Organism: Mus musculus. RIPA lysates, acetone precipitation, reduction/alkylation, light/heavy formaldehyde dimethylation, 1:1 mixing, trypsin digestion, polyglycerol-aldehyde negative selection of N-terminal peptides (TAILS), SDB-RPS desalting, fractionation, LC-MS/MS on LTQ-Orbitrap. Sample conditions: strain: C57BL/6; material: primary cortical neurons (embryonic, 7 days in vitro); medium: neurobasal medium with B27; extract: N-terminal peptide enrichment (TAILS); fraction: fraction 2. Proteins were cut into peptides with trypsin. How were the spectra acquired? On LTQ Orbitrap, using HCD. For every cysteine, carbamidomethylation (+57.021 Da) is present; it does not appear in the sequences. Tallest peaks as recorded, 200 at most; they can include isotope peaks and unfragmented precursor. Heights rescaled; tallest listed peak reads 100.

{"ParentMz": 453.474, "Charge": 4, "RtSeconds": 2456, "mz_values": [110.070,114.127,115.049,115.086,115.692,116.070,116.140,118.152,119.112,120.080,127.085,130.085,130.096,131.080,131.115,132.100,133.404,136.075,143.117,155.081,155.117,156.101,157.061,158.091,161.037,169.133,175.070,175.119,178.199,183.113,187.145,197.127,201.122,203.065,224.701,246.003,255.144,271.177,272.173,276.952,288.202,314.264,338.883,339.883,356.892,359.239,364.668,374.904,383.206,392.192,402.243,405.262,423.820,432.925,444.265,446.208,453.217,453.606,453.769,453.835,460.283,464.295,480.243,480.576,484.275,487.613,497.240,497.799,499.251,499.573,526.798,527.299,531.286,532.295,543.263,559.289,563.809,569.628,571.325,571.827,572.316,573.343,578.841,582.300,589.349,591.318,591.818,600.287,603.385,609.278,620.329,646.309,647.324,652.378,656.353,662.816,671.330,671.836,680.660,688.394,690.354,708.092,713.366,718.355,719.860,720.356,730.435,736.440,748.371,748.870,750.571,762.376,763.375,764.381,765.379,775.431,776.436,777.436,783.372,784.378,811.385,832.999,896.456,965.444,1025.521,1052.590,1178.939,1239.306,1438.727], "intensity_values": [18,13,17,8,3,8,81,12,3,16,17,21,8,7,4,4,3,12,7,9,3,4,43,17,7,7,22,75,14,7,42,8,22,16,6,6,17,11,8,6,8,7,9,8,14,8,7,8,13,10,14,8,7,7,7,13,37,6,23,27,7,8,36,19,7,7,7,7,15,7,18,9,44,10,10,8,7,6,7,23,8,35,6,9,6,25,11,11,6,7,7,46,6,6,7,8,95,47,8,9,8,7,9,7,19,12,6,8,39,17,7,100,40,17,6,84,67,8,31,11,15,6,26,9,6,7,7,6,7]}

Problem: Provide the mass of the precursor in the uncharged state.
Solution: Computed: 1809.867 Da. Method: (m/z − 1.00728) × 4.

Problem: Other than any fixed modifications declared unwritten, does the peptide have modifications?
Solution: Yes. Modification list: dimethylation on K8.

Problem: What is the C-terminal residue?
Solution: Arginine, written R.

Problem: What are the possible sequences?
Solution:
- SDLGPCEK(+28.03)IHDENLR (prob. 0.90)

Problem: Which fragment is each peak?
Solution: 671.330 y10++, 175.119 y1, 671.836 y10++ iso1, 646.309 y5, 531.286 y4, 748.371 y12++, 480.243 y11+++, 783.372 y6, 896.456 y7, 591.318 y9++, 175.070 a2, 480.576 y11+++ iso1, 719.860 y11++, 110.070 imm(H), 526.798 y8++, 158.091 y1-NH3, 748.870 y12++ iso1, 203.065 b2, 499.251 y12+++, 402.243 y3, 446.208 int(CEK(+28.03)), 720.356 y11++ iso1, 591.818 y9++ iso1, 784.378 y6 iso1, 271.177 y2-NH3, 392.192 y6++, 532.295 y4 iso1, 543.263 int(PCEK(+28.03)), 582.300 y9-H2O++, 527.299 y8++ iso1, 288.202 y2, 662.816 y10-NH3++, 559.289 int(CEK(+28.03)I), 1052.590 y8, 1438.727 y11

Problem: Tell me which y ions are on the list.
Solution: y1, y2, y3, y4, y5, y6, y7, y8, y9, y10, y11 and y12.

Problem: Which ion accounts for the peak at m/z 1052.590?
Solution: It is y8 at m/z 1052.590: the last 8 residues (KIHDENLR), charge 1+.

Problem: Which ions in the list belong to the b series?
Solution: b2.